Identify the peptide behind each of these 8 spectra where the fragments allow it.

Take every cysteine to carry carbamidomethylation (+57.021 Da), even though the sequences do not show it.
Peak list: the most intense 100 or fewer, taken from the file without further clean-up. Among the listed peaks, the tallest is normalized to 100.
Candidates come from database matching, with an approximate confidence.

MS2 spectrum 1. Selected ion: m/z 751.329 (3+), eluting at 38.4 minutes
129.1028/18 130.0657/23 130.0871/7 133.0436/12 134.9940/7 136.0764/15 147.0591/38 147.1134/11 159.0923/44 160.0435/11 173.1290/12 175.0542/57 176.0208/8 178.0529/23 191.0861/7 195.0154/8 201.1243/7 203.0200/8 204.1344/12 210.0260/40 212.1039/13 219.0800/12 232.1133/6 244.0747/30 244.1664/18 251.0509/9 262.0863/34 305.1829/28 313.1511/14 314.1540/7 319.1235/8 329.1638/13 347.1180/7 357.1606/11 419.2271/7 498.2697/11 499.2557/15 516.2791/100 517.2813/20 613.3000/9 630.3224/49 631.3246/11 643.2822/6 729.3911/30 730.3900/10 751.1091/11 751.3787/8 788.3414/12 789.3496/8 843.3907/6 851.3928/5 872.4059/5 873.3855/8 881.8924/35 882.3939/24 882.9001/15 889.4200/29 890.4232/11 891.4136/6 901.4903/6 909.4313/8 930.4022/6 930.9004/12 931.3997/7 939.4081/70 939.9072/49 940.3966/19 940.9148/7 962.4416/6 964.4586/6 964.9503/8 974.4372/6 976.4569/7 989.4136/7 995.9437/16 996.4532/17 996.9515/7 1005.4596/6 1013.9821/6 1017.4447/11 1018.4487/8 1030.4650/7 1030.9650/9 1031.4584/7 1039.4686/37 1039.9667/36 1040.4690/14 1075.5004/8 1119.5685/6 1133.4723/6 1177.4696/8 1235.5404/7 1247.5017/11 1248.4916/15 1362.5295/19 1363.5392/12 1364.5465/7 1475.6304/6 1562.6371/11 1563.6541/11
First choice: (+27.99)-M(+15.99)SLNGQRGECWCVNPNTGK (highly likely)
Backbone bonds with an ion: 11 of 18
Interpreted peaks:
mz,ion
516.2791,y5
630.3224,y6
159.0923,imm(W)
881.8924,y15(2+)
729.3911,y7
889.4200,y8
305.1829,y3
882.3939,y15(2+) M+1
517.2813,y5 M+1
129.1028,y1-H2O
499.2557,y5-NH3
882.9001,y15(2+) M+2
313.1511,int(PNT)
930.9004,y16-NH3(2+) M+1
133.0436,imm(C(cam))
204.1344,y2
890.4232,y8 M+1
147.1134,y1
1017.4447,b9
498.2697,y5-H2O
631.3246,y6 M+1
730.3900,y7 M+1
613.3000,y6-NH3
1030.9650,y18-NH3(2+) M+1
1075.5004,y9
1177.4696,b10
1018.4487,b9 M+1
873.3855,y15-NH3(2+)
1030.4650,y18-NH3(2+)
419.2271,y4
1031.4584,y18-NH3(2+) M+2
130.0871,y1-NH3
1235.5404,y10
931.3997,y16-NH3(2+) M+2
930.4022,y16-NH3(2+)

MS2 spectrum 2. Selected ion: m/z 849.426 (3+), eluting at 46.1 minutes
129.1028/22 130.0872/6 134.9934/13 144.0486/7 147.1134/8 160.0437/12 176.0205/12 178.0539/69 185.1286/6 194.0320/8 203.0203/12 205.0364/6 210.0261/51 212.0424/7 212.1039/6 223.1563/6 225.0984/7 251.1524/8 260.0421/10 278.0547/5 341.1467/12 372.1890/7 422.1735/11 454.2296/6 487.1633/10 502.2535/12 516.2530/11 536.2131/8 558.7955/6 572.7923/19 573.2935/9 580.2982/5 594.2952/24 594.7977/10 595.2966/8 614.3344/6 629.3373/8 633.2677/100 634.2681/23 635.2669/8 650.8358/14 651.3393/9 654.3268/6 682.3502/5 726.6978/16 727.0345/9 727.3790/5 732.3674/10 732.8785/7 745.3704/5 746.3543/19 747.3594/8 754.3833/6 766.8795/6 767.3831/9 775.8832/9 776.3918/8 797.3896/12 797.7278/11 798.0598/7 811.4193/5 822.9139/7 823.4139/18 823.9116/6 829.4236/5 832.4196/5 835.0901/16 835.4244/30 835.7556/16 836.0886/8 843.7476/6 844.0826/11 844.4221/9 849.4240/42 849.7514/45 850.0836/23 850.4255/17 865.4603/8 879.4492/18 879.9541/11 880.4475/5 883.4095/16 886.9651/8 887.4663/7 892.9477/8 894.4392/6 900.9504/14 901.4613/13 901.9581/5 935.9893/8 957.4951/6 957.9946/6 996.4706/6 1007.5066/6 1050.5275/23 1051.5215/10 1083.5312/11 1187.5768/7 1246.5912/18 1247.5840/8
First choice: (+43.01)-LPDERGPLEHLYSLHIPNCDK (more likely than not)
Interpreted peaks:
mz,ion
633.2677,y5
849.7514,precursor(3+) M+1
849.4240,precursor(3+)
594.2952,b10(2+)
1050.5275,b9
634.2681,y5 M+1
850.0836,precursor(3+) M+2
129.1028,a1
746.3543,y6
823.4139,b14-H2O(2+)
1246.5912,y10
850.4255,precursor(3+) M+3
883.4095,y7
726.6978,y18(3+)
900.9504,b15(2+)
650.8358,b11(2+)
797.3896,y20(3+)
422.1735,y3
844.0826,precursor-NH3(3+) M+1
797.7278,y20(3+) M+1
1083.5312,y9
594.7977,b10(2+) M+1
732.3674,b12(2+)
487.1633,int(PNCD)
1051.5215,b9 M+1
844.4221,precursor-NH3(3+) M+2
775.8832,b13(2+)
651.3393,b11(2+) M+1
727.0345,y18(3+) M+1
767.3831,b13-NH3(2+)
1247.5840,y10 M+1
635.2669,y5 M+2
595.2966,b10(2+) M+2
147.1134,y1
776.3918,b13(2+) M+1
536.2131,y4
747.3594,y6 M+1
1187.5768,b10
798.0598,y20(3+) M+2
766.8795,b13-H2O(2+)
654.3268,b5
843.7476,precursor-NH3(3+)
823.9116,b14-H2O(2+) M+1
957.4951,b16(2+)
130.0872,y1-NH3
957.9946,b16(2+) M+1
832.4196,b14(2+)

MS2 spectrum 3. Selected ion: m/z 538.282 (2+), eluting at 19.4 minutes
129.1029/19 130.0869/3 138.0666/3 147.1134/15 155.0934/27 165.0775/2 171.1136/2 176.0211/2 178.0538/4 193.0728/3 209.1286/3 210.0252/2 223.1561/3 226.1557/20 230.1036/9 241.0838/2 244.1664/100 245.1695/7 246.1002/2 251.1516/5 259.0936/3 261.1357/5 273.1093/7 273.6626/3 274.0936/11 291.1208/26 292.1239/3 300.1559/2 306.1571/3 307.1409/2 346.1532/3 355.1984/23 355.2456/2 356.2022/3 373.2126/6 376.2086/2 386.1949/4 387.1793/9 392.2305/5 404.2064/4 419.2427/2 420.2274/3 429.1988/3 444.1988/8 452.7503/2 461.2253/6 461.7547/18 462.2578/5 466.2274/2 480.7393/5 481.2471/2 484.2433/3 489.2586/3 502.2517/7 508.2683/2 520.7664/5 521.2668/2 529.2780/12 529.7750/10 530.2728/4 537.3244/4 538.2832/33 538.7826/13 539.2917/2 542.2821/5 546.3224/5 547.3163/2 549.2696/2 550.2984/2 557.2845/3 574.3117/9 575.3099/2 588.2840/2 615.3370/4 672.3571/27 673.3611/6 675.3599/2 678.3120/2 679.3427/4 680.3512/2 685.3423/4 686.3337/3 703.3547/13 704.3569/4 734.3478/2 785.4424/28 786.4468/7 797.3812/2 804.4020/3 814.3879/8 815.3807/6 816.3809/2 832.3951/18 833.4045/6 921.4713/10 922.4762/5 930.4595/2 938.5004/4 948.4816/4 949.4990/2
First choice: HH(+15.99)LGLEEPK (about even) or H(+15.99)HLGLEEPK (less likely)
Localization is not certain.
Interpreted peaks for the first candidate:
mz,ion
244.1664,y2
538.2832,precursor(2+)
785.4424,y7
672.3571,y6
291.1208,b2
355.1984,y3-H2O
226.1557,y2-H2O
129.1029,y1-H2O
832.3951,b7
147.1134,y1
703.3547,b6
538.7826,precursor(2+) M+1
529.2780,precursor-H2O(2+)
921.4713,y8-NH3
529.7750,precursor-H2O(2+) M+1
574.3117,b5
814.3879,b7-H2O
786.4468,y7 M+1
502.2517,y4
245.1695,y2 M+1
273.1093,b2-H2O
833.4045,b7 M+1
461.2253,b4
373.2126,y3
673.3611,y6 M+1
922.4762,y8-NH3 M+1
386.1949,b3-H2O
404.2064,b3
615.3370,y5
704.3569,b6 M+1
685.3423,b6-H2O
938.5004,y8
530.2728,precursor-H2O(2+) M+2
259.0936,int(EE)
292.1239,b2 M+1
484.2433,y4-H2O
130.0869,y1-NH3
429.1988,int(GLEE)
804.4020,a7
356.2022,y3-H2O M+1
300.1559,int(GLE)
675.3599,a6
171.1136,int(LG)
376.2086,a3
241.0838,int(EE-H2O)
575.3099,b5 M+1

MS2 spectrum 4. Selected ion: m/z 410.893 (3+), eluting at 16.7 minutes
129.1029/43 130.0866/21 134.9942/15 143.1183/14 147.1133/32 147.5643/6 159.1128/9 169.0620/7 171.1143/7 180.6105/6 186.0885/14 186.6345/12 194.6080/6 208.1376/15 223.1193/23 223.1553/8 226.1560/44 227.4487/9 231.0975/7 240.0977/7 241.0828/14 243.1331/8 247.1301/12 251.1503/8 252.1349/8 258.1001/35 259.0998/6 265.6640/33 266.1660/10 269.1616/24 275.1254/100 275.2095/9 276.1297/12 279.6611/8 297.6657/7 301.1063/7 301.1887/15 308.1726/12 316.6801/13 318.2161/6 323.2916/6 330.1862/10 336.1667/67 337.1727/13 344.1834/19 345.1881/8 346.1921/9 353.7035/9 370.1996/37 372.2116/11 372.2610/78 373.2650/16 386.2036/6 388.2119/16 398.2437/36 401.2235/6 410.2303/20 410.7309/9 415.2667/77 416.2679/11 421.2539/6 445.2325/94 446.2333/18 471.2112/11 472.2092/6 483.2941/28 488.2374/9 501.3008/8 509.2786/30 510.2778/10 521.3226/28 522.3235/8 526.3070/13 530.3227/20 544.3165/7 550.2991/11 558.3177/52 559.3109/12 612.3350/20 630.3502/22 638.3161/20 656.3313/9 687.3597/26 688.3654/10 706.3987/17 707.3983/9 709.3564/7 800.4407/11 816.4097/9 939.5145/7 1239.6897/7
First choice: HHLGLEEPK(+43.01)K (highly likely)
Backbone bonds with an ion: 8 of 9
Interpreted peaks:
mz,ion
275.1254,b2
445.2325,b4
415.2667,y3
558.3177,b5
129.1029,y1-H2O
370.1996,b3-H2O
398.2437,y3-NH3
147.1133,y1
687.3597,b6
269.1616,int(PK(+43.01))
223.1193,b4(2+)
130.0866,y1-NH3
530.3227,a5
344.1834,b6(2+)
446.2333,b4 M+1
388.2119,b3
301.1887,y2-NH3
208.1376,y3(2+)
143.1183,int(LG-CO)
526.3070,y4-H2O
247.1301,a2
308.1726,int(HLG)
276.1297,b2 M+1
416.2679,y3 M+1
688.3654,b6 M+1
656.3313,y5-NH3
816.4097,b7
279.6611,b5(2+)
243.1331,int(LE)
223.1553,int(HL-CO)
251.1503,int(HL)
544.3165,y4
171.1143,int(LG)
939.5145,y8-NH3
421.2539,int(HLGL)
194.6080,b3(2+)
318.2161,y2

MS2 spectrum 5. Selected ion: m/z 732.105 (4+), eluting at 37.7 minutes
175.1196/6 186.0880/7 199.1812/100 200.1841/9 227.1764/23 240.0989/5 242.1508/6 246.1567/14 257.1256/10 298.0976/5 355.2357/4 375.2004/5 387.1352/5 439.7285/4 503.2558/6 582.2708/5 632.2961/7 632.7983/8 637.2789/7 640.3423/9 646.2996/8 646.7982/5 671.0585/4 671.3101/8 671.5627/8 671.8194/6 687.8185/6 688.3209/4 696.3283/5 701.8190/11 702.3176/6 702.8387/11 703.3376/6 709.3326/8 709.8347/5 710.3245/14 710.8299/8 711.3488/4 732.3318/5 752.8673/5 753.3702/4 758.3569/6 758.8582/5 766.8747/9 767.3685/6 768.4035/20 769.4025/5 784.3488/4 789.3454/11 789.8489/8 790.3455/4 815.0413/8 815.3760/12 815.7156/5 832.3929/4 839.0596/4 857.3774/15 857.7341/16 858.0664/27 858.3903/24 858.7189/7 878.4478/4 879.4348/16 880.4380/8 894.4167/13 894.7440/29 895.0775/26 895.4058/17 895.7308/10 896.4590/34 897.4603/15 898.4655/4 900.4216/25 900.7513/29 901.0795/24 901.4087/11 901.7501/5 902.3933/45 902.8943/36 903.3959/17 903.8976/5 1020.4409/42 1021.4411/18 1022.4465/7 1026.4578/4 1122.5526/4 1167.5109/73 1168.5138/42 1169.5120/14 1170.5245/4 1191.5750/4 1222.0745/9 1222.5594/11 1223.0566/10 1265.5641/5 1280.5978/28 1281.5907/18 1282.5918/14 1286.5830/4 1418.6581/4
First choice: LIQGAPTIRGDPECHLFYN(-17.03)EQQEAR (less likely) or LIQGAPTIRGDPECHLFYNEQ(-17.03)QEAR (less likely) or LIQGAPTIRGDPECHLFYNEQQ(-17.03)EAR (less likely)
Localization is not certain.
Interpreted peaks for the first candidate:
mz,ion
199.1812,a2
1167.5109,y9
902.3933,y14(2+)
1020.4409,y8
1168.5138,y9 M+1
902.8943,y14(2+) M+1
900.7513,y23(3+) M+1
1280.5978,y10
858.0664,y22(3+) M+1
900.4216,y23(3+)
901.0795,y23(3+) M+2
227.1764,b2
1021.4411,y8 M+1
1281.5907,y10 M+1
903.3959,y14(2+) M+2
857.7341,y22(3+)
857.3774,y7
1169.5120,y9 M+2
1282.5918,y10 M+2
246.1567,y2
815.3760,y20(3+) M+1
789.3454,y12(2+)
901.4087,y23(3+) M+3
257.1256,int(QQ)
1222.0745,y20(2+)
200.1841,a2 M+1
640.3423,int(PTIRGD)
789.8489,y12(2+) M+1
709.3326,y11(2+)
815.0413,y20(3+)
186.0880,int(QG)
637.2789,int(PECHL)
1022.4465,y8 M+2
503.2558,y4
175.1196,y1
242.1508,int(IQ)
375.2004,y3
903.8976,y14(2+) M+3
709.8347,y11(2+) M+1
387.1352,int(PEC)
815.7156,y20(3+) M+2
298.0976,int(CH)
355.2357,b3
790.3455,y12(2+) M+2
784.3488,int(PECHLF)
1170.5245,y9 M+3

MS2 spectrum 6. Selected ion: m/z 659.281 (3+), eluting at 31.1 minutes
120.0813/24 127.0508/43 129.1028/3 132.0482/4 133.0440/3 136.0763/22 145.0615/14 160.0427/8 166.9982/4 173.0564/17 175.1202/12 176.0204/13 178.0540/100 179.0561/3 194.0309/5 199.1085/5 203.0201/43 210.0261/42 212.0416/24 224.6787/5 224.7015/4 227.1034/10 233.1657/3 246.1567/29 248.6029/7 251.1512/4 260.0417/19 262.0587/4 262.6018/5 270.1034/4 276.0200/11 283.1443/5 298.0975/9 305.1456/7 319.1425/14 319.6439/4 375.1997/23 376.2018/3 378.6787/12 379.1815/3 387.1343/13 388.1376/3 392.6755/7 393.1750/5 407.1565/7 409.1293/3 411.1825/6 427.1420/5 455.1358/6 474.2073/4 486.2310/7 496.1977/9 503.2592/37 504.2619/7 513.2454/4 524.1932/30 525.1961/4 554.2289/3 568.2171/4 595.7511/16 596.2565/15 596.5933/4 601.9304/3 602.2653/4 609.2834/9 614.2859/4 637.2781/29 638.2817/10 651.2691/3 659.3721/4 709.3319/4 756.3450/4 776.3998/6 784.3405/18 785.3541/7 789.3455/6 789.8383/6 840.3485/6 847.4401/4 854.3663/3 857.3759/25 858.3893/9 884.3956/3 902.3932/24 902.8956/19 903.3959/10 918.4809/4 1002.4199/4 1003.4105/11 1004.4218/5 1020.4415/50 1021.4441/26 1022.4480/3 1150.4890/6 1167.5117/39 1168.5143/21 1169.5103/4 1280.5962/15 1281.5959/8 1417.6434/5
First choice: GDPECHLFYN(-17.03)EQQEAR (less likely) or GDPECHLFYNEQ(-17.03)QEAR (less likely)
Localization is not certain.
Interpreted peaks for the first candidate:
mz,ion
1020.4415,y8
1167.5117,y9
503.2592,y4
524.1932,int(PECH)
246.1567,y2
637.2781,int(PECHL)
1021.4441,y8 M+1
857.3759,y7
120.0813,imm(F)
902.3932,y14(2+)
375.1997,y3
136.0763,imm(Y)
1168.5143,y9 M+1
902.8956,y14(2+) M+1
173.0564,b2
1280.5962,y10
145.0615,a2
387.1343,int(PEC)
175.1202,y1
1003.4105,y8-NH3
638.2817,int(PECHL) M+1
903.3959,y14(2+) M+2
1281.5959,y10 M+1
486.2310,y4-NH3
504.2619,y4 M+1
840.3485,y7-NH3
789.3455,y12(2+)
411.1825,int(CHL)
1150.4890,y9-NH3
427.1420,int(ECH)
1004.4218,y8-NH3 M+1
1417.6434,y11
709.3319,y11(2+)
1169.5103,y9 M+2
614.2859,y5-NH3
602.2653,y14(3+) M+1
525.1961,int(PECH) M+1
601.9304,y14(3+)
376.2018,y3 M+1
409.1293,int(ECH-H2O)
388.1376,int(PEC) M+1
133.0440,imm(C(cam))
1022.4480,y8 M+2

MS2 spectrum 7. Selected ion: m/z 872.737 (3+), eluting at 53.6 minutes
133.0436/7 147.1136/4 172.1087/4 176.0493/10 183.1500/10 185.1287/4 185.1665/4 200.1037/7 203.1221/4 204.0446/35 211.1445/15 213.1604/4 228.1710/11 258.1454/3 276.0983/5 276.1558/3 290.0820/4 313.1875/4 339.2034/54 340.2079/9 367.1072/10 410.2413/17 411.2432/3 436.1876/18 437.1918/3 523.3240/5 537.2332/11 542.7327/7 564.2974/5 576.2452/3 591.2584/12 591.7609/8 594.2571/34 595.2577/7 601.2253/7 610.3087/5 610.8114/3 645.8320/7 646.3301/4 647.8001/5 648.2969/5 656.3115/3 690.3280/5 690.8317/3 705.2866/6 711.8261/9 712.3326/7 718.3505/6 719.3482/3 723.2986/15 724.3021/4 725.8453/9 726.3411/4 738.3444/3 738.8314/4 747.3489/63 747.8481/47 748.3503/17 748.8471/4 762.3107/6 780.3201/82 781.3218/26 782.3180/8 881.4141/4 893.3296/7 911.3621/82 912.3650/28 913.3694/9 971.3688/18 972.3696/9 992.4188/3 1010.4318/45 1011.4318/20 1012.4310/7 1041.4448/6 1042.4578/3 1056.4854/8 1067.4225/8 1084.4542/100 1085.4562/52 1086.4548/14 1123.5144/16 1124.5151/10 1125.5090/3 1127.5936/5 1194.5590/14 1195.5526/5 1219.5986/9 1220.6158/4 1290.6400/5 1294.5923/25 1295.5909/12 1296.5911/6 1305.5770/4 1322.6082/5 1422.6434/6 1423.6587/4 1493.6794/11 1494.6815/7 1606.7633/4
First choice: (+43.01)-CYPHPGSELPLQALVMGEGTCEK (more likely than not)
Interpreted peaks:
mz,ion
1084.4542,b9
911.3621,y8
780.3201,y7
747.3489,b13(2+)
339.2034,int(PLQ)
1085.4562,b9 M+1
747.8481,b13(2+) M+1
1010.4318,y9
204.0446,b1
594.2571,y5
912.3650,y8 M+1
781.3218,y7 M+1
1294.5923,b11
1011.4318,y9 M+1
971.3688,b8
436.1876,y3
410.2413,int(PLQA)
748.3503,b13(2+) M+2
1123.5144,y10
211.1445,int(LP)
723.2986,y6
1194.5590,y11
1086.4548,b9 M+2
591.2584,b10(2+)
1295.5909,b11 M+1
1493.6794,b13
537.2332,y4
183.1500,int(LP-CO)
367.1072,b2
176.0493,a1
1124.5151,y10 M+1
711.8261,b12(2+)
972.3696,b8 M+1
340.2079,int(PLQ) M+1
913.3694,y8 M+2
591.7609,b10(2+) M+1
782.3180,y7 M+2
200.1037,int(QA)
712.3326,b12(2+) M+1
601.2253,b4
133.0436,imm(C(cam))
1494.6815,b13 M+1
595.2577,y5 M+1
542.7327,b9(2+)
1012.4310,y9 M+2
762.3107,y7-H2O
718.3505,y13(2+)
1422.6434,b12
1296.5911,b11 M+2
705.2866,y6-H2O
1195.5526,y11 M+1
523.3240,int(PLQAL)
1322.6082,y12
647.8001,b11(2+)
648.2969,b11(2+) M+1
313.1875,int(LQA)
185.1287,int(AL)
724.3021,y6 M+1
172.1087,int(QA-CO)
1423.6587,b12 M+1
738.8314,b13-NH3(2+)
1606.7633,b14
1305.5770,y12-NH3
213.1604,int(LV)
147.1136,y1
290.0820,int(CE)
748.8471,b13(2+) M+3
185.1665,int(LV-CO)
1125.5090,y10 M+2
576.2452,y5-H2O
258.1454,y2-H2O
992.4188,y9-H2O
437.1918,y3 M+1
411.2432,int(PLQA) M+1
738.3444,b13-H2O(2+)
276.1558,y2

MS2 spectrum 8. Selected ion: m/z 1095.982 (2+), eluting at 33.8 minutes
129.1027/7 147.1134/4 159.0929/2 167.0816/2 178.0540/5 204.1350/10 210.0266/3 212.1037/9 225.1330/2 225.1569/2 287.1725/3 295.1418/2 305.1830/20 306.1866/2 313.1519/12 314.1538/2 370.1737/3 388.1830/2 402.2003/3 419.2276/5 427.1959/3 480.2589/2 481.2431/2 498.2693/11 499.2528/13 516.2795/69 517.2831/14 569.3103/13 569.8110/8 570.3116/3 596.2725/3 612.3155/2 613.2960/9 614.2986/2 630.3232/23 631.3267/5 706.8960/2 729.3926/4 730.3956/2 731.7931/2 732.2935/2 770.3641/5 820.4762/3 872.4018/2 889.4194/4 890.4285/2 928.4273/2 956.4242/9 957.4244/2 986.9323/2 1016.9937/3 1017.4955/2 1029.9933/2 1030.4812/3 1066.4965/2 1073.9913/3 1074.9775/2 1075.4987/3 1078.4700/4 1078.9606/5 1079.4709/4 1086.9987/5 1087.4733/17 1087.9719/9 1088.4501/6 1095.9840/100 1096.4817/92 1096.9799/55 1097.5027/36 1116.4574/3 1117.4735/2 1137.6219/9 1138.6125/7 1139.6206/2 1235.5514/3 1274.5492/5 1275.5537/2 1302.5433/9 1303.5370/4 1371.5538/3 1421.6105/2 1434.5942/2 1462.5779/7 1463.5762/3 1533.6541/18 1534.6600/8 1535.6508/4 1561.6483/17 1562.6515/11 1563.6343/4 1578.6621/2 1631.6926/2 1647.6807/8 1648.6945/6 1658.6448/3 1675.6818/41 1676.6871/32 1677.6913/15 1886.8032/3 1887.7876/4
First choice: MSLN(-17.03)GQRGECWCVNPNTGK (about even) or MSLNGQ(-17.03)RGECWCVNPNTGK (less likely)
Localization is not certain.
Interpreted peaks for the first candidate:
mz,ion
1095.9840,precursor(2+)
1096.4817,precursor(2+) M+1
516.2795,y5
1096.9799,precursor(2+) M+2
1675.6818,b14
1676.6871,b14 M+1
630.3232,y6
305.1830,y3
1533.6541,a13
1561.6483,b13
1087.4733,precursor-NH3(2+)
1677.6913,b14 M+2
517.2831,y5 M+1
499.2528,y5-NH3
313.1519,int(PNT)
1562.6515,b13 M+1
498.2693,y5-H2O
204.1350,y2
613.2960,y6-NH3
212.1037,int(NP)
1087.9719,precursor-NH3(2+) M+1
956.4242,b9
1302.5433,b11
1534.6600,a13 M+1
1647.6807,a14
1462.5779,b12
129.1027,y1-H2O
1648.6945,a14 M+1
1274.5492,a11
631.3267,y6 M+1
770.3641,b7
419.2276,y4
147.1134,y1
729.3926,y7
1303.5370,b11 M+1
889.4194,y8
1535.6508,a13 M+2
402.2003,y4-NH3
287.1725,y3-H2O
1030.4812,y18(2+)
1116.4574,b10
1886.8032,b16
1658.6448,b14-NH3
370.1737,int(PNTG)
1463.5762,b12 M+1
427.1959,int(NPNT)
1235.5514,y10
1075.4987,y9
1275.5537,a11 M+1
957.4244,b9 M+1
986.9323,y17(2+)
730.3956,y7 M+1
314.1538,int(PNT) M+1
732.2935,b12(2+) M+1
614.2986,y6-NH3 M+1
612.3155,y6-H2O
890.4285,y8 M+1
159.0929,imm(W)
306.1866,y3 M+1
295.1418,int(PNT-H2O)
872.4018,y8-NH3
731.7931,b12(2+)
1421.6105,y12

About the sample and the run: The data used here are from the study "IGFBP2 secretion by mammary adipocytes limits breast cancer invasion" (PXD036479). Source species: Homo sapiens. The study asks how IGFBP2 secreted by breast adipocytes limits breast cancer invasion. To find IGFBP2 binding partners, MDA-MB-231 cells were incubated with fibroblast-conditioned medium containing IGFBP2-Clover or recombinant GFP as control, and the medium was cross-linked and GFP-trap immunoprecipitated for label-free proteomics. Conditioned medium cross-linked with DTBP, GFP-trap pull-down, on-bead reduction/alkylation and trypsin digestion, C18 desalting; 50-min gradient LC-MS/MS on Q Exactive HF; label-free quantification in Proteome Discoverer 2.5. Recorded for this sample: material: conditioned medium; extract: GFP-trap immunoprecipitation after DTBP cross-linking. Proteins were subjected to digestion with trypsin. Instrument used: Q Exactive HF. Fragmentation used: HCD.